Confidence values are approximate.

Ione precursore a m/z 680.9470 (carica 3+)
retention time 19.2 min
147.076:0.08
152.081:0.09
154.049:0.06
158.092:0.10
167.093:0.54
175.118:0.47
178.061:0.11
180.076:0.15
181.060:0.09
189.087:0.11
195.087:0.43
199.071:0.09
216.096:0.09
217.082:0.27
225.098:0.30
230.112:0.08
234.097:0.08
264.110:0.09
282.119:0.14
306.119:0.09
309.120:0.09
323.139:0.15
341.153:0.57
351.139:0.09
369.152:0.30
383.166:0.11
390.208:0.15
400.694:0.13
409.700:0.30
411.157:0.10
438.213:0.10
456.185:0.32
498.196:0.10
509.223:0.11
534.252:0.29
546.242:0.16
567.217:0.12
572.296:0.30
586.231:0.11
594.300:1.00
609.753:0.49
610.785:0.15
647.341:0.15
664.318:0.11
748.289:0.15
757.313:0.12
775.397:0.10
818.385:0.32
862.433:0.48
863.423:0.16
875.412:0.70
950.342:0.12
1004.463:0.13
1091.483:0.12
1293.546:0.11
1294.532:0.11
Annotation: y1 +R (175.12); y3 +SQ (390.21); y5 +GF (594.30); y7 +HS (818.39); y7²⁺ (409.70); y8 +G (875.41); y8²⁺ (438.21); y9 +E (1004.46); y10 +S (1091.48); y10²⁺ (546.24); y12 +SD (1293.55); b4 (369.15); b5 +S (456.19); b7 +EY (748.29); b9 +SD (950.34); y1-NH3 (158.09); y7-H2O²⁺ (400.69); b4-H2O (351.14); b6-H2O (567.22); a2 (147.08); internal-GH-CO (167.09); internal-SE-CO (189.09); internal-GH (195.09); internal-SE-H2O (199.07); internal-SQ (216.10); internal-SE (217.08); internal-HS (225.10); internal-SGH-H2O (264.11); internal-SGH (282.12)
Candidate sequences:
#1 SSGHSEYSDSEGHSGFSQR (confident, 99%)
PTMs: none | Intensity explained: 61% | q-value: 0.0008 | Species: Homo sapiens | Measured neutral mass: 2039.819 Da | Residues whose order the peaks leave open: S1-H4, E6-Y7, S8-D9, H13-S14, G15-F16, S17-Q18

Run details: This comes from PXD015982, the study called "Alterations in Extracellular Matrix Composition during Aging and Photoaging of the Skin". Taxon: Homo sapiens. The sample: material: skin, inner arm (sun-protected). The sample was digested using trypsin. Instrument = LTQ Orbitrap Velos.